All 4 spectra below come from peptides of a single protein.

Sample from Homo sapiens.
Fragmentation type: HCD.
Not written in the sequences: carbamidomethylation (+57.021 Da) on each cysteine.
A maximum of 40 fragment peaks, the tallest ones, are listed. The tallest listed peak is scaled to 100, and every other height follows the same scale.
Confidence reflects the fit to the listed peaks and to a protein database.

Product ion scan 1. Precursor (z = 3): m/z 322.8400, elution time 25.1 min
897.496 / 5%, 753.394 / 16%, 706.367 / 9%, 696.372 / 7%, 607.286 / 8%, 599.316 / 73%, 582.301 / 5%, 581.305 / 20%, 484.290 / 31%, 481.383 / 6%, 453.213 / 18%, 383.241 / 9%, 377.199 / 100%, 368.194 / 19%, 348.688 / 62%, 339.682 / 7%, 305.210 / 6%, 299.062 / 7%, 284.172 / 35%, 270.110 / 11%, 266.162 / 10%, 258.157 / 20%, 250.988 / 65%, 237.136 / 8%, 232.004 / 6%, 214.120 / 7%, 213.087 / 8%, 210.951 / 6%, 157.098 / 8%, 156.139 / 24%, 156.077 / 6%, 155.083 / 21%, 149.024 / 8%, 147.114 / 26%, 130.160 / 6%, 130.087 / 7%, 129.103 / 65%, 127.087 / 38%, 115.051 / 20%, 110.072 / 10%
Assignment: GGVGPDTVHK (99%)
Annotation: y1 (147.114) | y2 (284.172) | y3 (383.241) | y4 (484.290) | y5 (599.316) | y6 (696.372) | y6++ (348.688) | y7 (753.394) | y7++ (377.199) | b2 (115.051) | b3 (214.120) | b5 (368.194) | y1-H2O (129.103) | y1-NH3 (130.087) | y2-H2O (266.162) | y5-H2O (581.305) | y6-H2O++ (339.682) | internal-GP-CO (127.087) | internal-GP (155.083) | internal-GV (157.098) | internal-PD (213.087) | internal-VH (237.136) | internal-GPD (270.110) | internal-DTVH (453.213) | imm(H) (110.072)

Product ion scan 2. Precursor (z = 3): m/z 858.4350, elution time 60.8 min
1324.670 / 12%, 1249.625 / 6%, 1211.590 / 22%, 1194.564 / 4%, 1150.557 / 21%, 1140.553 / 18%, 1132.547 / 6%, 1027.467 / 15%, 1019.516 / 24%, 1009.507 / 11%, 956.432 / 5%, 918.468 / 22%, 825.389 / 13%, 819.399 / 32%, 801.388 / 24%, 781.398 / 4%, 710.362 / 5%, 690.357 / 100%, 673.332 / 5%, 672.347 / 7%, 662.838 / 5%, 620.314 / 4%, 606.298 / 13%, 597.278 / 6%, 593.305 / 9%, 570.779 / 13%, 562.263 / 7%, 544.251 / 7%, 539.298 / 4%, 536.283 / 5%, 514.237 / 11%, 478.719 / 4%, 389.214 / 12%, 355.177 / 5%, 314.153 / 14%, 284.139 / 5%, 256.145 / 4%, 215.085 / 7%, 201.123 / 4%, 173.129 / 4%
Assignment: LAPWANQIDMALVMTVEPGFGGQK (99%)
Annotation: y4 (389.214) | y5 (536.283) | y6 (593.305) | y7 (690.357) | y8 (819.399) | y9 (918.468) | y10 (1019.516) | y11 (1150.557) | y12 (1249.625) | b5 (539.298) | b7 (781.398) | b9 (1009.507) | b10 (1140.553) | b11 (1211.590) | b12 (1324.670) | y7-NH3 (673.332) | y8-H2O (801.388) | y11-H2O (1132.547) | b11-NH3 (1194.564) | internal-TV-CO (173.129) | internal-TV (201.123) | internal-PW-CO (256.145) | internal-PW (284.139) | internal-APW (355.177) | internal-PGFGGQ (544.251) | internal-PWANQ (597.278) | internal-PWANQI (710.362)

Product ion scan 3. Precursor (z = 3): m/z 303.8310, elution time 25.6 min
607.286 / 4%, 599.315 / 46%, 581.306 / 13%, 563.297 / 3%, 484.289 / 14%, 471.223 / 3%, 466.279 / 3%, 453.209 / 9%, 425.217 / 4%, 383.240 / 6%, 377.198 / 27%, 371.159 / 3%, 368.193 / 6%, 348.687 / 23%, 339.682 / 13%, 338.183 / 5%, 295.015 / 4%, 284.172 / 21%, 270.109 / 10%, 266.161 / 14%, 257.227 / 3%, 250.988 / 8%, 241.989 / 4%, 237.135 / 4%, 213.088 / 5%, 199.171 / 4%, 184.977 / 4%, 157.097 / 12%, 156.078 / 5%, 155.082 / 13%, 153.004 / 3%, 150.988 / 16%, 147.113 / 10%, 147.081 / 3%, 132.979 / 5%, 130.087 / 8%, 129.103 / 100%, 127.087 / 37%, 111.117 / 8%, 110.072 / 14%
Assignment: GVGPDTVHK (99%)
Annotation: y1 (147.113) | y2 (284.172) | y3 (383.240) | y4 (484.289) | y5 (599.315) | y6++ (348.687) | y7++ (377.198) | b2 (157.097) | y1-NH3 (130.087) | y2-H2O (266.161) | y4-H2O (466.279) | y5-H2O (581.306) | y6-H2O++ (339.682) | y7-H2O++ (368.193) | a2 (129.103) | internal-GP-CO (127.087) | internal-GP (155.082) | internal-PD (213.088) | internal-VH (237.135) | internal-GPD (270.109) | internal-TVH (338.183) | internal-GPDT (371.159) | internal-DTVH (453.209) | imm(H) (110.072)

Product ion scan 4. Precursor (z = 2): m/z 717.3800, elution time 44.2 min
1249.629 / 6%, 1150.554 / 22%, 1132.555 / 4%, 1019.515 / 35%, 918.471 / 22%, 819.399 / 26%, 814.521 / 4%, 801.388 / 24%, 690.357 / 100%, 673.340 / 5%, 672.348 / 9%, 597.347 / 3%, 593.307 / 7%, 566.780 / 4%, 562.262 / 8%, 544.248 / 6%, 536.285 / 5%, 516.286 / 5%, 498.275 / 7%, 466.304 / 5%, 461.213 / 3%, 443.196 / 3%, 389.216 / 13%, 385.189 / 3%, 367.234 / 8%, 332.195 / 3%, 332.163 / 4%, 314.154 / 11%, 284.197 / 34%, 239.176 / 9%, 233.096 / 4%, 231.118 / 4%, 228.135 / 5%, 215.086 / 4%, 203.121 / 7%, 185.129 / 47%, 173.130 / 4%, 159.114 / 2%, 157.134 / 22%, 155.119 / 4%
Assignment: ALVMTVEPGFGGQK (99%)
Annotation: y3 (332.195) | y4 (389.216) | y5 (536.285) | y6 (593.307) | y7 (690.357) | y8 (819.399) | y9 (918.471) | y10 (1019.515) | y11 (1150.554) | y12 (1249.629) | b2 (185.129) | b3 (284.197) | b5 (516.286) | y8-H2O (801.388) | y11-H2O (1132.555) | y11-H2O++ (566.780) | b5-H2O (498.275) | b6-H2O (597.347) | a2 (157.134) | internal-VM-CO (203.121) | internal-MT-H2O (215.086) | internal-VM (231.118) | internal-MT (233.096) | internal-VMT-H2O (314.154) | internal-VMT (332.163)

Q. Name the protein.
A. Ribulose-phosphate 3-epimerase (RPE, Q96AT9).

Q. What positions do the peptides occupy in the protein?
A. LAPWANQIDMALVMTVEPGFGGQK (128-151), ALVMTVEPGFGGQK (138-151), GGVGPDTVHK (176-185), GVGPDTVHK (177-185).

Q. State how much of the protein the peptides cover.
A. The coverage comes to 34 of 228 residues, or 15%.